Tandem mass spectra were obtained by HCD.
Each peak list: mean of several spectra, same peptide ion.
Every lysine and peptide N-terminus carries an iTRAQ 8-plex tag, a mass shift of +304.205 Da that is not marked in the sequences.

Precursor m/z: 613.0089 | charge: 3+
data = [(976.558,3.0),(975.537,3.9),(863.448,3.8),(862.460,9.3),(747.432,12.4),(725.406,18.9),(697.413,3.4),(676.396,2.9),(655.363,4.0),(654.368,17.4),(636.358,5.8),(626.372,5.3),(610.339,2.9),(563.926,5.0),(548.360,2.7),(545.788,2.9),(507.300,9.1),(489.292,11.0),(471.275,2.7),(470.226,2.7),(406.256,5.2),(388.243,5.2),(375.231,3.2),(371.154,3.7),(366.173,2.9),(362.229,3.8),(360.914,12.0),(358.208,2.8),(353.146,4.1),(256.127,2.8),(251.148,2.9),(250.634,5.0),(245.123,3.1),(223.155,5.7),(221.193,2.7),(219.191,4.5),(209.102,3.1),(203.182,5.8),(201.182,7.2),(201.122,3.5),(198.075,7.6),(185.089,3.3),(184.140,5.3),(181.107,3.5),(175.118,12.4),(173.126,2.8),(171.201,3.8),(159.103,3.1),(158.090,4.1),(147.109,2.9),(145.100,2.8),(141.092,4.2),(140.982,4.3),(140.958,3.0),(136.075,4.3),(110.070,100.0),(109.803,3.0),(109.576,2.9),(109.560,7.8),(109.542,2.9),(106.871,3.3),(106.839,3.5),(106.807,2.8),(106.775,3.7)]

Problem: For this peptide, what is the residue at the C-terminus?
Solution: Arginine (R)

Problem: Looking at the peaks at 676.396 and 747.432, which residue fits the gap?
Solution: They sit 71.036 apart, and that matches alanine (A) (residue mass 71.037).

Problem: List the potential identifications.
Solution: TTFAHLDATTVLSR - 0.99

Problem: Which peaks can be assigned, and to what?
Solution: [(110.070, "imm H"), (158.090, "y(1)-NH3"), (173.126, "int. TV-CO"), (175.118, "y(1)"), (181.107, "int. AH-CO"), (201.122, "int. TV"), (209.102, "int. AH"), (223.155, "int. HL-CO"), (245.123, "y(2)-NH3"), (251.148, "int. HL"), (358.208, "y(3)-NH3"), (366.173, "int. HLD"), (375.231, "y(3)"), (406.256, "b(1)"), (489.292, "b(2)-H2O"), (507.300, "b(2)"), (545.788, "b(7) 2+"), (626.372, "a(3)"), (636.358, "b(3)-H2O"), (654.368, "b(3)"), (655.363, "b(3) isotope"), (676.396, "y(6)"), (697.413, "a(4)"), (725.406, "b(4)"), (747.432, "y(7)"), (862.460, "b(5)"), (975.537, "b(6)")]

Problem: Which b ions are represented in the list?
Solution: b1, b2, b3, b4, b5, b6 and b7.